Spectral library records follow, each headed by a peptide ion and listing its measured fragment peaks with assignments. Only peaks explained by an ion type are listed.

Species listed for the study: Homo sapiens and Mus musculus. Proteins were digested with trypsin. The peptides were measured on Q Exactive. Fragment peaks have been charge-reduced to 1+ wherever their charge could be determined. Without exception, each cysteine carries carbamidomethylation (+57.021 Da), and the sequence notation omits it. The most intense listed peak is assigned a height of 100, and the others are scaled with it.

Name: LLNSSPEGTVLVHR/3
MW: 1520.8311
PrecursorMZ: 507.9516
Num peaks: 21
110.07 37 imm(H)
175.12 40 y1
185.09 13 int. SP
185.16 31 int. VL-CO
199.11 14 int. PE-CO
199.18 85 a2
201.12 18 int. TV
202.08 34 int. NS
213.16 29 int. VL
227.10 16 int. PE
227.18 32 b2
240.13 17 int. GTV-H2O
258.14 14 int. GTV
312.18 18 y2
411.25 21 y3
524.33 40 y4
623.40 26 y5
781.47 50 y7
910.51 26 y8
1007.56 100 y9
1094.60 12 y10
Certainty: 99%